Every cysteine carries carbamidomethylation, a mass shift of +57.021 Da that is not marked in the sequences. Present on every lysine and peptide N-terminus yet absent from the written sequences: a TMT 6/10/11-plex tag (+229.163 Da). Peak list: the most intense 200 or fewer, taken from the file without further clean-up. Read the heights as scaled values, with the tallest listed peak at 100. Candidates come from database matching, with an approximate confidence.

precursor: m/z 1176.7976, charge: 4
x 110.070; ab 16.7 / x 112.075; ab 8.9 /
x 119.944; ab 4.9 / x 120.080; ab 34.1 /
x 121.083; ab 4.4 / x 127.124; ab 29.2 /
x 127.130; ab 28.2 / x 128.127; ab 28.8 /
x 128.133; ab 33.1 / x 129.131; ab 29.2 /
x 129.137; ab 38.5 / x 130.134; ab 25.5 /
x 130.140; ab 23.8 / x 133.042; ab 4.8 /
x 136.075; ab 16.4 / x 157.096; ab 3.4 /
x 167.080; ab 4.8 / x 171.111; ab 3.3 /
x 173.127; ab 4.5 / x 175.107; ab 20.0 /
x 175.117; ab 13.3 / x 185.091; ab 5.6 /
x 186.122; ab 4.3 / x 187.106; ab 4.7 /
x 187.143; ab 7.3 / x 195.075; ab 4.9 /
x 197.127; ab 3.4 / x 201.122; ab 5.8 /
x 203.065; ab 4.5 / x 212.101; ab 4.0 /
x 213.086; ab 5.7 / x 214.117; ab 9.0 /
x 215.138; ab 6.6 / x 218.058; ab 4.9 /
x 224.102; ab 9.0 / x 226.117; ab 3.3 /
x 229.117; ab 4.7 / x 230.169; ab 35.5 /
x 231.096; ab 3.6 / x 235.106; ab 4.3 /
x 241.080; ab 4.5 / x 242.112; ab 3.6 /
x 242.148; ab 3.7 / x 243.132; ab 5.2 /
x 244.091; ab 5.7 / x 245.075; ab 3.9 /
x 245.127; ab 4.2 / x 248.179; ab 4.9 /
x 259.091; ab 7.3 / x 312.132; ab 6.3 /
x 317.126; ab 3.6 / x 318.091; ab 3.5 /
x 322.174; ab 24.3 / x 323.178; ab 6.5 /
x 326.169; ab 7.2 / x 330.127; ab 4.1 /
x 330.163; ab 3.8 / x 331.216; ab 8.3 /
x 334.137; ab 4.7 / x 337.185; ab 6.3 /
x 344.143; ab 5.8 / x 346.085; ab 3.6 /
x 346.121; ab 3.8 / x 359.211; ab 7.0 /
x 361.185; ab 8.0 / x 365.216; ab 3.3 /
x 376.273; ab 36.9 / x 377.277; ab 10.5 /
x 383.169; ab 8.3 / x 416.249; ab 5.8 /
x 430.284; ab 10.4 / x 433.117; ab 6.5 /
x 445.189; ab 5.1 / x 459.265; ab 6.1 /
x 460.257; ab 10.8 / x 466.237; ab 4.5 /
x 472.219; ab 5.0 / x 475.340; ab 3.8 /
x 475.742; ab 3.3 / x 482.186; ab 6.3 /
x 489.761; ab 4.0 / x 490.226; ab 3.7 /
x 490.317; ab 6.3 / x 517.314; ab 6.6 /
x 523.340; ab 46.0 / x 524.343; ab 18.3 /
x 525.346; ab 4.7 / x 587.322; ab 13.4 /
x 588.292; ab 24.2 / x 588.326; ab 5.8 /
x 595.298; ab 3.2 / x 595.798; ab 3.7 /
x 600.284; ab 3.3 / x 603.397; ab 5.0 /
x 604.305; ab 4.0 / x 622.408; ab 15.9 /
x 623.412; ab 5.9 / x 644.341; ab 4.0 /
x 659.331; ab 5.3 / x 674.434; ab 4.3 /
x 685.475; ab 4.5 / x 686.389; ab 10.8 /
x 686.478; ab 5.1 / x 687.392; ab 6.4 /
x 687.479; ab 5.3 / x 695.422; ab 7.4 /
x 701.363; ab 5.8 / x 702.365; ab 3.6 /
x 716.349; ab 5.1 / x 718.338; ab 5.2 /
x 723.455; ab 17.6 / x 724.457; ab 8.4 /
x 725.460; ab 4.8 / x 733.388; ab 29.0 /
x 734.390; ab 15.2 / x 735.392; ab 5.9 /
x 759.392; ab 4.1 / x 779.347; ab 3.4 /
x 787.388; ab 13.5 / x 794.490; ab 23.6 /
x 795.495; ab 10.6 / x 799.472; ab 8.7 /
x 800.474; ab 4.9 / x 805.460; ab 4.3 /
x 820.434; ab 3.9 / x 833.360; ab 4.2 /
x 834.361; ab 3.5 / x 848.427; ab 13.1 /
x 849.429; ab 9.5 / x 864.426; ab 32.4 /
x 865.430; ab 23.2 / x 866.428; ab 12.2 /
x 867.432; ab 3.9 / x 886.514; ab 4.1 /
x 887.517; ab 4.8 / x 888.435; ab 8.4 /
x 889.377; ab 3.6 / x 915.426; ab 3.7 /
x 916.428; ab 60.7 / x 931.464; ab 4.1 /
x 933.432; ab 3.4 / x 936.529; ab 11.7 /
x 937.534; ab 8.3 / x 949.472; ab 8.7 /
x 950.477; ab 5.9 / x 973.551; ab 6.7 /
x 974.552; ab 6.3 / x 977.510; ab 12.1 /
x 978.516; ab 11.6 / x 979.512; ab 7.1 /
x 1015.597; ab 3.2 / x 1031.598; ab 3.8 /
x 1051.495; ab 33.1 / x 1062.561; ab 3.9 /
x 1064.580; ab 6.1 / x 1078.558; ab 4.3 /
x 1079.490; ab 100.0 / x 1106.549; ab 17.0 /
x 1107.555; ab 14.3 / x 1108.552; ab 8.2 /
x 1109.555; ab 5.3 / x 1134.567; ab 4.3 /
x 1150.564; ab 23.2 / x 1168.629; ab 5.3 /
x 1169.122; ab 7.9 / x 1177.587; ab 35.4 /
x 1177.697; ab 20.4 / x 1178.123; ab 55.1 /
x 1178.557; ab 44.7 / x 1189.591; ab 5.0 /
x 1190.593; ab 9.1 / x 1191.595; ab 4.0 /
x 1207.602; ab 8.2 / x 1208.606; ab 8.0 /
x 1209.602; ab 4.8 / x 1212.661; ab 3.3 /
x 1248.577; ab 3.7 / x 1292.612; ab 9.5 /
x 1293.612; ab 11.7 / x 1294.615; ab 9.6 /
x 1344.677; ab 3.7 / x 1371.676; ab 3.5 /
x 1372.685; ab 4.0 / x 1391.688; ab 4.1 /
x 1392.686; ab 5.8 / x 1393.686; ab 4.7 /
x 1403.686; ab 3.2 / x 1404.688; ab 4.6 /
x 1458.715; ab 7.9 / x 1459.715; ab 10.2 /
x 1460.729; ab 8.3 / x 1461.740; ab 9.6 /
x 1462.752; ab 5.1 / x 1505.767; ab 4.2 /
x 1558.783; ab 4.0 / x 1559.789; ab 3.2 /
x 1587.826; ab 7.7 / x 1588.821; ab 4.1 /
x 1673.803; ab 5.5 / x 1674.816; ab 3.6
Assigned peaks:
- y(1), 175.117
- y(4), 459.265
- y(5), 587.322
- y(6), 686.389
- y(7), 799.472
- y(8), 936.529
- y(9), 1064.580
- y(11), 1371.676
- y(12), 1458.715
- b(1), 331.216
- b(3), 517.314
- b(5), 733.388
- b(6), 864.426
- b(7), 977.510
- b(8), 1106.549
- b(9), 1207.602
- y(8)-NH3^2, 460.257
- b(9)-H2O, 1189.591
- a(8), 1078.558
- int SDD, 318.091
- int DDD, 346.085
- int SDDD, 433.117
- imm(H), 110.070
- imm(F), 120.080
- imm(C(cam)), 133.042
- whole tag, 230.169
- reporter, 127.124
- reporter, 127.130
- reporter, 128.127
- reporter, 128.133
- reporter, 129.131
- reporter, 129.137
- reporter, 130.134
- reporter, 130.140
- imm(F) iso1, 121.083
- y(5) iso1, 588.326
- y(6) iso1, 687.392
- b(5) iso1, 734.390
- b(5) iso2, 735.392
- y(7) iso1, 800.474
- b(6) iso1, 865.430
- b(6) iso2, 866.428
- b(6) iso3, 867.432
- y(8) iso1, 937.534
- b(7) iso1, 978.516
- b(7) iso2, 979.512
- b(8) iso1, 1107.555
- b(8) iso2, 1108.552
- b(8) iso3, 1109.555
- b(9) iso1, 1208.606
- b(9) iso2, 1209.602
- y(11) iso1, 1372.685
- y(12) iso1, 1459.715
- y(12) iso2, 1460.729
- y(12) iso3, 1461.740
What it could be: {"TSVSEMLETLSDDDFVN[Deamidated]VASFNSNAQDVSCFQHLVQANVR": "25%", "TSVSEMLETLSDDDFVNVASFN[Deamidated]SNAQDVSCFQHLVQANVR": "20%", "TSVSEMLETLSDDDFVNVASFNSN[Deamidated]AQDVSCFQHLVQANVR": "20%", "TSVSEMLETLSDDDFVNVASFNSNAQ[Deamidated]DVSCFQHLVQANVR": "10%"}

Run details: Protein cleavage by trypsin. Fragmented by HCD.